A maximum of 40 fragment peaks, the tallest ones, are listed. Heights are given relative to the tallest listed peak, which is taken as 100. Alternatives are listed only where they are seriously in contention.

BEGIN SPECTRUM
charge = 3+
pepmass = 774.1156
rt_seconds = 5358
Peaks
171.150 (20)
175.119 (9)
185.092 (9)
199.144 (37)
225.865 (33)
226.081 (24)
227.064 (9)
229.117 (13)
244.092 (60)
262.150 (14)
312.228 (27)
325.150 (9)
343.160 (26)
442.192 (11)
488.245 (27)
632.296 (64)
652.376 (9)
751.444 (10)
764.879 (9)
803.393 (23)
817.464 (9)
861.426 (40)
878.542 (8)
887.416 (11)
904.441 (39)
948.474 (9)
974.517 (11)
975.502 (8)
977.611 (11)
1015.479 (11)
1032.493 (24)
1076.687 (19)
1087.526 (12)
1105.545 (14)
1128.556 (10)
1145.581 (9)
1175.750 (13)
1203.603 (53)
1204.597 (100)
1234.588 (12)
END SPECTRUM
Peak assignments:
mz,ion
175.119,y1
262.150,y2
488.245,y4
632.296,y6
803.393,y7
904.441,y8
1032.493,y9
1145.581,y10
199.144,b2
312.228,b3
977.611,b11
1076.687,b12
1175.750,b13
887.416,y8-17
1015.479,y9-17
1128.556,y10-17
171.150,a2
185.092,SP internal
Proposed peptide: VVIIGAGKPAAVVLQTK[Carbamyl]GSPESR, high
Modified residues: carbamylation on K17
Formula: C102H178N30O31
Mass error: -1.1 ppm
Explained intensity: 43%
Backbone bonds with an ion: 12 of 22
Protein match: Neutral alpha-glucosidase AB (GANAB, Q14697)
Order not shown by the fragments: I4-A11, G18-S19, P20-E21

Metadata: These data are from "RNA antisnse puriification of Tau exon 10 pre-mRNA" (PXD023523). Sample organism: Homo sapiens. Experimental condition: strain: SH-SY5Y; material: cells; genotype: stably expressing Tau minigene; treatment: Tau minigene pre-mRNA probe pull-down; extract: RNA antisense purification after UV crosslinking. Cleaved with trypsin. Acquisition: HCD on Q Exactive HF.